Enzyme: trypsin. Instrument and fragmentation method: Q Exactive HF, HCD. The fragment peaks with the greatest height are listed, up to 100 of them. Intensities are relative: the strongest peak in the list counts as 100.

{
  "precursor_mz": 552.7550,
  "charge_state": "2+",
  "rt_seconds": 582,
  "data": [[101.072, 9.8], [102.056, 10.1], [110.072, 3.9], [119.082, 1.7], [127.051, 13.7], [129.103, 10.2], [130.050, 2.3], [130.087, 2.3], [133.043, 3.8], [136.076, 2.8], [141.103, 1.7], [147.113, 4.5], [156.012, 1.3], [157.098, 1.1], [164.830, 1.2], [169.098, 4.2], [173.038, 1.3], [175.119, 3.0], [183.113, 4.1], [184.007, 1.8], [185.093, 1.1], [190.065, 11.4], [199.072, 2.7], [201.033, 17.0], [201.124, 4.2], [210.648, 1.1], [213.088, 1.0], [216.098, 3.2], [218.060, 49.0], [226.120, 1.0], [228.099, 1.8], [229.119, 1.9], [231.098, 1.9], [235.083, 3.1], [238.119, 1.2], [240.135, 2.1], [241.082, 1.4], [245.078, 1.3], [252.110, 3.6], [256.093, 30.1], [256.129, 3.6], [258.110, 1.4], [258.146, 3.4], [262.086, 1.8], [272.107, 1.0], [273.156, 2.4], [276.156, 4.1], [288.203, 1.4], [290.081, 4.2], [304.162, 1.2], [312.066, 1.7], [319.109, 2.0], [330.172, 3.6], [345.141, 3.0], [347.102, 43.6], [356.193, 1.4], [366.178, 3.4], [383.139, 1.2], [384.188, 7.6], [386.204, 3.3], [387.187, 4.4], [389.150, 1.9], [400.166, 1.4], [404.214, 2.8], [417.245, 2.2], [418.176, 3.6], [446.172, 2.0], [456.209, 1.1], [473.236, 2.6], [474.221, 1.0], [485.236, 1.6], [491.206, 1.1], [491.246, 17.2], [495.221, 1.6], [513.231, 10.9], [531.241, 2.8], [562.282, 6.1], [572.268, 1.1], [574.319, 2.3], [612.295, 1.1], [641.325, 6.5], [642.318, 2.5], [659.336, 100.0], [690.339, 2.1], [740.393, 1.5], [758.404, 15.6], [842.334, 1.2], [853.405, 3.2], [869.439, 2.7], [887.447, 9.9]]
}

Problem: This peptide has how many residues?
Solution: Residues: 10.

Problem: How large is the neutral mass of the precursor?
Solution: Take the m/z, subtract 1.00728, multiply what remains by 2, and you get 1103.495 Da.

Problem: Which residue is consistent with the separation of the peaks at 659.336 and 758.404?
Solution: A gap of 99.068 fits valine (V), residue mass 99.068.

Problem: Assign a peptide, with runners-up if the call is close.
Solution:
- GC[+57.0215]EVPASQEK (prob. 99%)

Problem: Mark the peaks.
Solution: y1 = 147.113, y2 = 276.156, y3 = 404.214, y4 = 491.246, y5 = 562.282, y6 = 659.336, y6++ = 330.172, y7 = 758.404, y8 = 887.447, b2 = 218.060, b3 = 347.102, b4 = 446.172, y1-H2O = 129.103, y1-NH3 = 130.087, y2-H2O = 258.146, y3-H2O = 386.204, y3-NH3 = 387.187, y4-H2O = 473.236, y4-NH3 = 474.221, y6-H2O = 641.325, y7-H2O = 740.393, y8-H2O = 869.439, a2 = 190.065, a3 = 319.109, a4 = 418.176, internal PA-CO = 141.103, internal PA = 169.098, internal EV-CO = 201.124, internal SQ = 216.098, internal EV = 229.119, internal PAS-H2O = 238.119, internal PAS = 256.129, internal QE = 258.110, internal C[+57.0215]E-CO = 262.086, internal C[+57.0215]E = 290.081, internal SQE = 345.141, internal PASQ = 384.188, internal C[+57.0215]EV = 389.150, internal PASQE = 513.231, Imm-Q = 101.072, Imm-E = 102.056, Imm-C(cam) = 133.043

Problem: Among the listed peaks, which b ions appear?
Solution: b2, b3 and b4.

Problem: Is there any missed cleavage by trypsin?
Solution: Count: 0.

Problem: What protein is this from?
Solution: Peptidyl-glycine alpha-amidating monooxygenase B-like isoform X1 (LOC116290559, A0A6P8HEP5, Actinia tenebrosa), residues 99 to 108.

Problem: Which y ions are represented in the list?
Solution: y1, y2, y3, y4, y5, y6, y7 and y8.